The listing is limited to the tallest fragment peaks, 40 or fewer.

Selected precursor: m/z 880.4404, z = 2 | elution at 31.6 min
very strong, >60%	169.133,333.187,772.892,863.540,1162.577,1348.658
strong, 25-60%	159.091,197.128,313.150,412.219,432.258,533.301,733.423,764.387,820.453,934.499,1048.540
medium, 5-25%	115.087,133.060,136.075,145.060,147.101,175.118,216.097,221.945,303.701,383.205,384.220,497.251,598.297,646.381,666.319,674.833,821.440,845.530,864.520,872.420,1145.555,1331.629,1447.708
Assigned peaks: b2 (145.060); immonium W (159.091); PV-28 internal (169.133); y1 (175.118); PV internal (197.128); b3 (216.097); b4 (313.150); y3 (333.187); PVW internal (383.205); b5 (412.219); y4 (432.258); PVWN internal (497.251); y5 (533.301); b6 (598.297); y6 (646.381); y12-17^2 (666.319); y12^2 (674.833); y7 (733.423); y14-17^2 (764.387); y14^2 (772.892); y8 (820.453); y9 (934.499); y10 (1048.540); y11-17 (1145.555); y11 (1162.577); y12-17 (1331.629); y12 (1348.658); y13 (1447.708)
Ranking: {"SGAPVWNNNSSLTVGTR": 0.99}
Modifications: none | Formula: C74H118N24O26 | Calculated mass: 1758.8649 Da | Precursor error: +0.8 ppm | Intensity explained: 78% | Backbone bonds with an ion: 14 of 16 | Measured neutral mass: 1758.866 Da

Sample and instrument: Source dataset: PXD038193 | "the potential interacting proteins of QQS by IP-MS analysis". Species: Arabidopsis thaliana. Conditions of this sample: material: anthers; time: flower stage 12-15; genotype: wild type; extract: anti-GFP immunoprecipitation. The peptides come from proteins digested with trypsin. Acquisition details: instrument LTQ, fragmentation HCD.